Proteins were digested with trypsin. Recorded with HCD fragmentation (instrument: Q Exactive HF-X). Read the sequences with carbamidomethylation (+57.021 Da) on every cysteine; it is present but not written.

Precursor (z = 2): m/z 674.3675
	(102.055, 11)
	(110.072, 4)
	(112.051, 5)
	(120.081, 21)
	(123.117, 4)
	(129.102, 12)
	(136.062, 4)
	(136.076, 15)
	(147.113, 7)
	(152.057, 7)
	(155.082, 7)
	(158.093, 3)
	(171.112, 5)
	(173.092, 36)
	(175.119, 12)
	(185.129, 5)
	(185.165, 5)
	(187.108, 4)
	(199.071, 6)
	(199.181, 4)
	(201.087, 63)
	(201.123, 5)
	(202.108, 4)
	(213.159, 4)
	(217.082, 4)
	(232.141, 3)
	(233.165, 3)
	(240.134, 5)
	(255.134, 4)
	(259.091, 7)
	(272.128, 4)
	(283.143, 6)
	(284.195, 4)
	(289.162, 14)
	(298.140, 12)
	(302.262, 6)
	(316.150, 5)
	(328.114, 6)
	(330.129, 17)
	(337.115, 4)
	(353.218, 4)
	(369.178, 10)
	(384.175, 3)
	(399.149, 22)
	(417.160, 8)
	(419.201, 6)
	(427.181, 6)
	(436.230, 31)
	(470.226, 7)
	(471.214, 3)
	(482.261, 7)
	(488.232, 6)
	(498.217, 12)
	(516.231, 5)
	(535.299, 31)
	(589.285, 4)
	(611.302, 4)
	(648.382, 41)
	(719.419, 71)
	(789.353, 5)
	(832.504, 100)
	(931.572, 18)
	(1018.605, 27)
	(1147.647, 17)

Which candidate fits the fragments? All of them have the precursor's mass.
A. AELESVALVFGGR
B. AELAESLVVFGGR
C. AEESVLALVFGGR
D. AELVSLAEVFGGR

The answer is C, AEESVLALVFGGR. Matching b and y ions: 9 for A, 8 for B, 15 for C and 7 for D.

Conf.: 99%
Ions assigned:
102.06 → E immonium
120.08 → F immonium
158.09 → y1-NH3
173.09 → a2
175.12 → y1
185.13 → int LA
185.17 → int VL-CO
187.11 → int SV
199.07 → int ES-H2O
201.09 → b2
213.16 → int VL
217.08 → int ES
232.14 → y2
259.09 → int EE
284.20 → int VLA
289.16 → y3
298.14 → int ESV-H2O
316.15 → int ESV
330.13 → b3
399.15 → b4-H2O
417.16 → b4
419.20 → y4-NH3
436.23 → y4
488.23 → a5
498.22 → b5-H2O
516.23 → b5
535.30 → y5
611.30 → b6-H2O
648.38 → y6
719.42 → y7
832.50 → y8
931.57 → y9
1018.61 → y10
1147.65 → y11